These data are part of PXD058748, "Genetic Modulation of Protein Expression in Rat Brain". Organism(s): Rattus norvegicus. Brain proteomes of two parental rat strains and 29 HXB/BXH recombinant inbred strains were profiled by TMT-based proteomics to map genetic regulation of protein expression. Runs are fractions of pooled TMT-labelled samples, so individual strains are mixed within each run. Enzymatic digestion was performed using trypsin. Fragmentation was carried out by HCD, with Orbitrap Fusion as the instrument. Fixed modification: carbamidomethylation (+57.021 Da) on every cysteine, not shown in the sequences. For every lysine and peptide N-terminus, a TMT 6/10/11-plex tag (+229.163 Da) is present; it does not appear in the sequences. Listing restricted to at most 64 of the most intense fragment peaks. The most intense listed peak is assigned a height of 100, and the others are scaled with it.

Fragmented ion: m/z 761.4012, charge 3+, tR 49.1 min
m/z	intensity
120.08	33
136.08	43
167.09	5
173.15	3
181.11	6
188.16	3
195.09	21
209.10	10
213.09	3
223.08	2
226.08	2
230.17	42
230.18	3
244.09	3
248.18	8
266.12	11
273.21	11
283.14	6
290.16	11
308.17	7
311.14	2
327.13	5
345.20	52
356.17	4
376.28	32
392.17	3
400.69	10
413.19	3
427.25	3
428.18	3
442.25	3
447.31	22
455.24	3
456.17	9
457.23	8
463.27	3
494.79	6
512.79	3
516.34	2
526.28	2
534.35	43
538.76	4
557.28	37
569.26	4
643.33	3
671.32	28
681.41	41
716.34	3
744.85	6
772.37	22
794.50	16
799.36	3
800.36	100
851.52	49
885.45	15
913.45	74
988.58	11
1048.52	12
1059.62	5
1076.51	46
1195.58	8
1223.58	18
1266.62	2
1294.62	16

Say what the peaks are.
mz,ion
376.28,y1 +K
447.31,y2 +A
534.35,y3 +S
681.41,y4 +F
794.50,y5 +L
851.52,y6 +G
988.58,y7 +H
494.79,y7²⁺
1059.62,y8 +A
345.20,b1 +D
442.25,b2 +P
557.28,b3 +D
671.32,b4 +N
800.36,b5 +E
913.45,b6 +L
1076.51,b7 +Y
1223.58,b8 +F
1294.62,b9 +A
716.34,b10²⁺ +H
744.85,b11²⁺ +G
516.34,y3-H2O
643.33,a4
772.37,a5
885.45,a6
1048.52,a7
1195.58,a8
1266.62,a9
167.09,int(HG-CO)
181.11,int(AH-CO)
195.09,int(HG)
209.10,int(AH)
213.09,int(PD)
226.08,int(NE-H2O)
244.09,int(NE)
266.12,int(AHG)
283.14,int(YF-CO)
308.17,int(HGL)
311.14,int(YF)
327.13,int(PDN)
356.17,int(FAH)
413.19,int(FAHG)
455.24,int(HGLF)
456.17,int(PDNE)
569.26,int(PDNEL)
120.08,imm(F)
136.08,imm(Y)
230.17,whole tag

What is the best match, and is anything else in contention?
DPDNELYFAHGLFSAK, near certain